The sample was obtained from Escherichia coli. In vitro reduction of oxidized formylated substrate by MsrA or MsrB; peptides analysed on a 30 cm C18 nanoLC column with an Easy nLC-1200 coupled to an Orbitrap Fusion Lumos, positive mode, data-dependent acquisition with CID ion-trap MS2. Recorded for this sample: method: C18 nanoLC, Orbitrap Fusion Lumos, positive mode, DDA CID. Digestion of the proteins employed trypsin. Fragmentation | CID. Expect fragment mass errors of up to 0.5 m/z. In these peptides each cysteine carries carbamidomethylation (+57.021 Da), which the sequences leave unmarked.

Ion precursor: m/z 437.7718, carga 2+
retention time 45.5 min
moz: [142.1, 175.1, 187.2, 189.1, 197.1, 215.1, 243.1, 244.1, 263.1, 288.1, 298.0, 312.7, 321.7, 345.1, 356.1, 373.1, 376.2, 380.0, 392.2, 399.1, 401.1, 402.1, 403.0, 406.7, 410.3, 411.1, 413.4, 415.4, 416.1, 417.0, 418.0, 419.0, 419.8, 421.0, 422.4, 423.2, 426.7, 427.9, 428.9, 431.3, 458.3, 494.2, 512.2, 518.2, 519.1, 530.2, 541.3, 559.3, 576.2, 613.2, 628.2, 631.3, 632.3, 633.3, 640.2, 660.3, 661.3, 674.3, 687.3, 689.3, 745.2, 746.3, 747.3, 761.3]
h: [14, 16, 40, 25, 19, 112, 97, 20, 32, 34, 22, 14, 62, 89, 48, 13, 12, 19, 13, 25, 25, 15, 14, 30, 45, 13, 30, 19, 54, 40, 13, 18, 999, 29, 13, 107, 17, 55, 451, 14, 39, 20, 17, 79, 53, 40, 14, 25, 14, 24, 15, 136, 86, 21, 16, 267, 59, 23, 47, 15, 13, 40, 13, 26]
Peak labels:
428.9 parent-18^2
660.3 y6
215.1 b2
345.1 y3
661.3 y6 iso1
530.2 b5
187.2 a2
458.3 y4
761.3 y7
399.1 b4-18
298.0 b3-18
Candidate peptides:
* ITTTIGLR (99%)
Theoretical neutral mass: 873.5284 Da
Explained intensity: 31%
Cleavages seen: 4 of 7
Protein match: Low conductance mechanosensitive channel YnaI (ynaI, P0AEB6)
Protein positions: 237-244
Neutral mass: 873.529 Da
Stretches of unproven order: G6-R8